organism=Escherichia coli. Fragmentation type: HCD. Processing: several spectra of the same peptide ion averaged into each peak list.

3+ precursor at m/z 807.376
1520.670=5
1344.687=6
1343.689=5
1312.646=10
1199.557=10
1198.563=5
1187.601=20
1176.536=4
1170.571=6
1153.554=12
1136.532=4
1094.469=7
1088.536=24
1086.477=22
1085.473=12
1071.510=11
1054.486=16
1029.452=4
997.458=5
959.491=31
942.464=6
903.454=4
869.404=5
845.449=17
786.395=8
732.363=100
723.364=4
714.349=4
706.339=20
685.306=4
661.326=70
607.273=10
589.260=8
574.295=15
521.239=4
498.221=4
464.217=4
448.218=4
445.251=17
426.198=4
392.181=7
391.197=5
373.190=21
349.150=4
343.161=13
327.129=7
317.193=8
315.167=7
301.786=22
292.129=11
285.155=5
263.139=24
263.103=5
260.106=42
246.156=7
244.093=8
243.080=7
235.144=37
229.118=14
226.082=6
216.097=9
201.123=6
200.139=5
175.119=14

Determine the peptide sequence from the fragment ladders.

Neutral mass 2419.106 Da (precursor m/z 807.376, 3+).

We read the y series from the C-terminus, starting from water plus a proton (19.018):
y1 175.119: +156.101 = R
y2 246.156: +71.037 = A
y3 317.193: +71.037 = A
y4 445.251: +128.058 = Q
y5 574.295: +129.044 = E
y6 661.326: +87.031 = S
y7 732.363: +71.037 = A
y8 845.449: +113.086 = L/I
y9 959.491: +114.042 = N
y10 1088.536: +129.045 = E
y11 1187.601: +99.065 = V
y ion 1343.689: +156.088 = possibly R, or G + V (order not shown)
What is left from the last y ion to MH+: 1076.42 = unidentified residues

The b ladder begins at 1.007 (a proton) and is read from the N-terminus:
b2 263.139: +262.132 = possibly V + Y (order not shown)
b3 392.181: +129.042 = E
b5 607.273: +215.092 = possibly N + T, or Q + S (order not shown)
b6 706.339: +99.066 = V

Across the two ladders, b 706.339 to the complement of y 1343.689: 371.09 = unidentified residues

Putting the steps together: [gap 262.132]E[gap 215.092]V[gap 371.09][gap 156.088]VENLASEQAAR. This is not a full sequence. L stands for leucine or isoleucine, which have the same mass.

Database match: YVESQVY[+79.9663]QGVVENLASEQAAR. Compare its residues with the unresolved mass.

YV accounts for the 262.132 gap (calc. 262.132).
SQ accounts for the 215.092 gap (calc. 215.091).
Y[+79.9663]Q accounts for the 371.09 gap (calc. 371.088).
GV accounts for the 156.088 gap (calc. 156.090).
Its calculated mass is 2419.106 Da, and the precursor gives 2419.106.

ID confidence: 99%
What each peak is: 732.363 -> y7; 661.326 -> y6; 235.144 -> a2; 959.491 -> y9; 263.139 -> b2; 1088.536 -> y10; 706.339 -> b6; 1187.601 -> y11; 845.449 -> y8; 445.251 -> y4; 574.295 -> y5; 229.118 -> internal VE; 175.119 -> y1; 343.161 -> internal VEN; 1071.510 -> y10-NH3; 607.273 -> b5; 216.097 -> internal SQ; 589.260 -> b5-H2O; 317.193 -> y3; 244.093 -> internal EN; 246.156 -> y2; 315.167 -> internal SQV; 392.181 -> b3; 226.082 -> internal EN-H2O; 201.123 -> internal VE-CO; 1344.687 -> y13 isotope; 942.464 -> y9-NH3; 1170.571 -> y11-NH3; 1343.689 -> y13; 285.155 -> internal QGV; 714.349 -> y7-H2O